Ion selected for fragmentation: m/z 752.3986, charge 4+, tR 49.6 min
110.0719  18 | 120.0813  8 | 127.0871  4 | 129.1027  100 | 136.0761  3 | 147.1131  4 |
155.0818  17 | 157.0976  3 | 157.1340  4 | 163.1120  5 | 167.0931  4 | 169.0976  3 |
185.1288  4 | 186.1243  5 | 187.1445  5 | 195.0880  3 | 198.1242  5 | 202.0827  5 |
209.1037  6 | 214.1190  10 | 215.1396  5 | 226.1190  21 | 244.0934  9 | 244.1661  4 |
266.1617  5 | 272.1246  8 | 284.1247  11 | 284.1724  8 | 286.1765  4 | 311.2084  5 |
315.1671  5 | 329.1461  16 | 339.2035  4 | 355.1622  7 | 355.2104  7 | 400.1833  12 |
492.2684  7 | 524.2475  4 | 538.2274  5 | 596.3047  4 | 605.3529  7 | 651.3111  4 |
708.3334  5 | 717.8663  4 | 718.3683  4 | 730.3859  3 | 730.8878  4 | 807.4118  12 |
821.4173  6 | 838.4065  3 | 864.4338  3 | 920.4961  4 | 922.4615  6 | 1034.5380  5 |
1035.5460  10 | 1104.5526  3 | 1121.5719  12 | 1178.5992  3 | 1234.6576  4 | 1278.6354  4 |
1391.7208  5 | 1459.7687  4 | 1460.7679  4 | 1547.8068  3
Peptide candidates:
1. [Carbamidomethyl]-VGDALTLAVGHLDDLPGALSNLSDLHAHK - 0.85
2. something unlisted - 0.15
Mods: carbamidomethylation on the N-terminus; Molecular formula: C131H212N38O43; Theoretical neutral mass: 3005.5570 Da; Error: +2.7 ppm; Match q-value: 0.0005; Residues the ladder does not order: L5-D14, P16-A18, S23-D24
Annotation: 129.1027 [a1]; 226.1190 [int. PGA]; 110.0719 [immonium H]; 155.0818 [int. PG]; 329.1461 [b3]; 400.1833 [b4]; 1121.5719 [y10]; 807.4118 [y7]; 214.1190 [b2]; 244.0934 [int. GDA]; 284.1724 [y2]; 355.2104 [y3]; 605.3529 [y5]; 492.2684 [y4]; 209.1037 [int. HA]; 215.1396 [int. LT]; 1034.5380 [y9]; 266.1617 [y2-18]; 186.1243 [a2]; 315.1671 [int. LSN]; 187.1445 [int. LT-28]; 202.0827 [int. SN]; 920.4961 [y8]; 596.3047 [b6-18]; 1460.7679 [y14 isotope]; 1459.7687 [y14]; 127.0871 [int. PG-28]; 157.1340 [int. AL-28]; 286.1765 [int. ALT]; 147.1131 [y1]; 339.2035 [int. LPGA]; 718.3683 [b14^2 isotope]; 167.0931 [int. GH-28]; 730.8878 [y14^2 isotope]; 717.8663 [b14^2]; 185.1288 [int. AL]; 1234.6576 [y11]; 1547.8068 [b15]; 157.0976 [b1]; 1104.5526 [y10-17]; 195.0880 [int. GH]; 730.3859 [y14^2]

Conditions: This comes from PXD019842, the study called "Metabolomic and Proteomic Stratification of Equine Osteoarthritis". Species sampled: Equus caballus. The sample: material: synovial fluid; extract: native (no depletion). The proteins had been digested by trypsin. Recorded on Q Exactive.